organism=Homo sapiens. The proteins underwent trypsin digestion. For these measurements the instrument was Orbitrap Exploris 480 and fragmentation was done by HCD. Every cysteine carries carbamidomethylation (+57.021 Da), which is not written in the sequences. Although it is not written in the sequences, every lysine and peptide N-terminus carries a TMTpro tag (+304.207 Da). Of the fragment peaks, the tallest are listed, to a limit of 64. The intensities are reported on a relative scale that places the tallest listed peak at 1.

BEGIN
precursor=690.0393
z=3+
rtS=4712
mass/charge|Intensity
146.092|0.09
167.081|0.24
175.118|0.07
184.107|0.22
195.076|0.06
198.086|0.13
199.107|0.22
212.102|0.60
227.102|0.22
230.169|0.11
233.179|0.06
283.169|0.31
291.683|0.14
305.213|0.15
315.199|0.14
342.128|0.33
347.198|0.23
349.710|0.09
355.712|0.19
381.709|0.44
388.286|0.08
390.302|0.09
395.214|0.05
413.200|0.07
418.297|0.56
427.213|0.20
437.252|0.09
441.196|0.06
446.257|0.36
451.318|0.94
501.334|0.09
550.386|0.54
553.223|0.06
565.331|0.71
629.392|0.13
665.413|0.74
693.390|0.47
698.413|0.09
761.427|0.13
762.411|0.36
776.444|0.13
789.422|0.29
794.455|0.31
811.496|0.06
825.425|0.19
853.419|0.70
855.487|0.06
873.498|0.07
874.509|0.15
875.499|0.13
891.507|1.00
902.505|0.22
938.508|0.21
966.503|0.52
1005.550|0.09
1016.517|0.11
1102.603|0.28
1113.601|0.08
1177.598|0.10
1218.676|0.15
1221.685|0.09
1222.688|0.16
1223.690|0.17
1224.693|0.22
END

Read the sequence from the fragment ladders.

The precursor sits at m/z 690.0393 with charge 3+, so the neutral mass is 2067.096 Da.

The y ladder begins at 19.018 (water plus a proton) and is read from the C-terminus:
y1 451.318: +432.300 = K(+304.21)
y2 550.386: +99.068 = V
y3 665.413: +115.027 = D
y4 794.455: +129.042 = E
y5 891.507: +97.052 = P
y6 1005.550: +114.043 = N
y7 1102.603: +97.053 = P
The whole peptide (MH+) lies 965.50 above the last y ion, matching an unassigned stretch

From the N-terminus, the b series, with one proton (1.007) as its origin:
b1 418.297: +417.290 = L/I with the terminal +304.21
b2 565.331: +147.034 = M(+15.99)
b3 693.390: +128.059 = Q
b4 853.419: +160.029 = C(+57.02)
b5 966.503: +113.084 = L/I
b7 1177.598: +211.095 = a mass that would fit N + P

So the match is LM(+15.99)QCLPNPEDVK, and its mass works out to 2067.099 Da. The mass differences alone cannot distinguish L from I.

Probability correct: 99%
Marked peaks:
internal PN-28	184.11
internal PE-28	199.11
internal PN	212.10
internal PE	227.10
whole tag	305.21
internal PED	342.13
a1	390.30
b1	418.30
y5-18^2	437.25
internal PEDV	441.20
y5^2	446.26
y1	451.32
b2-64	501.33
y2	550.39
internal PNPED	553.22
b2	565.33
b3-64	629.39
y3	665.41
b3	693.39
y4-18	776.44
b4-64	789.42
y4	794.46
a4	825.43
b4	853.42
y5-18	873.50
y5	891.51
b5-64	902.51
a5	938.51
b5	966.50
y6	1005.55
y7	1102.60
b7-64	1113.60
b7	1177.60